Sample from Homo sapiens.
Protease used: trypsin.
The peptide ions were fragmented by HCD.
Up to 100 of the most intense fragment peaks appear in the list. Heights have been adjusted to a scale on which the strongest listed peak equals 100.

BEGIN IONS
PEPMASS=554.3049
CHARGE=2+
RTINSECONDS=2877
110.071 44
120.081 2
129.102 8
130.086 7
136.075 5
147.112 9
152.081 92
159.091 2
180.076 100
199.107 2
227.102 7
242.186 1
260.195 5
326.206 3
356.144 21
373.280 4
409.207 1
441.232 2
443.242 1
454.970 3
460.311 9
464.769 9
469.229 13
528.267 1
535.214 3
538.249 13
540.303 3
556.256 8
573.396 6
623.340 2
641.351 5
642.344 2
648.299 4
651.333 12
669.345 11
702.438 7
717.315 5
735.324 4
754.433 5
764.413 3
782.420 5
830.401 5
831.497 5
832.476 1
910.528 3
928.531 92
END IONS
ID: [+42.0106]-HPEELSLLK
Reliability: almost certain
PTMs: acetylation on the N-terminus
Molecular formula: C50H82N12O16
Calculated monoisotopic mass: 1106.5972 Da
Mass error: -1.7 ppm
Protein's organism: Homo sapiens
Marked peaks: 110.071 = immonium H | 129.102 = y1-H2O | 130.086 = y1-NH3 | 147.112 = y1 | 152.081 = a1 | 180.076 = b1 | 199.107 = internal-PE-CO | 227.102 = internal-PE | 242.186 = y2-H2O | 260.195 = y2 | 356.144 = internal-PEE | 373.280 = y3 | 460.311 = y4 | 464.769 = y8++ | 469.229 = internal-PEEL | 535.214 = b4 | 556.256 = internal-PEELS | 573.396 = y5 | 648.299 = b5 | 669.345 = internal-PEELSL | 702.438 = y6 | 717.315 = b6-H2O | 735.324 = b6 | 830.401 = b7-H2O | 910.528 = y8-H2O | 928.531 = y8